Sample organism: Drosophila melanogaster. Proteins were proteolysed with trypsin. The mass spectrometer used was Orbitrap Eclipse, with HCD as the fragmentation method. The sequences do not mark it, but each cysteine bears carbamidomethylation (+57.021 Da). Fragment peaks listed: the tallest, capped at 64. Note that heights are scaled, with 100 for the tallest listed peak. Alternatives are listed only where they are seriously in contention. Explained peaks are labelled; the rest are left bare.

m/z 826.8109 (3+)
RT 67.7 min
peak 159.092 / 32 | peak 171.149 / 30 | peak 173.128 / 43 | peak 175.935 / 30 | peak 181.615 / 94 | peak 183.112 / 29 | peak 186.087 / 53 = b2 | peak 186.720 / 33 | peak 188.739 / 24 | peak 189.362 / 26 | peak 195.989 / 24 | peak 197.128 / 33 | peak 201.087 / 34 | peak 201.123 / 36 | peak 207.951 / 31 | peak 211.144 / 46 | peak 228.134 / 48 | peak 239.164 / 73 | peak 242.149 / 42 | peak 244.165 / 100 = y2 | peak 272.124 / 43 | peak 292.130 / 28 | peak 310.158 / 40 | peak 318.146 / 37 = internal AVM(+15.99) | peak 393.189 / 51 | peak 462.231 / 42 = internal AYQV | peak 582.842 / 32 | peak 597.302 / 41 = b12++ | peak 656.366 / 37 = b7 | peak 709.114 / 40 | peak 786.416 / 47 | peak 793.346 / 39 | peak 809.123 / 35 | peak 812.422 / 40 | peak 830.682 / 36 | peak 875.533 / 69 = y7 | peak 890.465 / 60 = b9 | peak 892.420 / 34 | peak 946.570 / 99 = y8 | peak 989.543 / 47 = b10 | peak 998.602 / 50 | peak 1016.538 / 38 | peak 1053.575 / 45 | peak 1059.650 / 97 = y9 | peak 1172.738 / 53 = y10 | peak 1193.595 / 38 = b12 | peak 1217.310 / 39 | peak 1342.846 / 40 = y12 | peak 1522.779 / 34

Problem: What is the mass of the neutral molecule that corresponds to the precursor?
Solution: The calculation (m/z − 1.00728) × 3 returns 2477.411 Da.

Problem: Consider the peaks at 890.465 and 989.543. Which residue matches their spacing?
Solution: The gap amounts to 99.078; the matching residue is valine (V) at residue mass 99.068.

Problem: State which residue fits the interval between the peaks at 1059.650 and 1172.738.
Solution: The peaks are 113.088 apart, matching leucine or isoleucine (L/I) with residue mass 113.084.

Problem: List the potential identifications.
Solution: ANVAKATYAVM(+15.99)GLLIAYQVLKPK
Estimated probability: 99%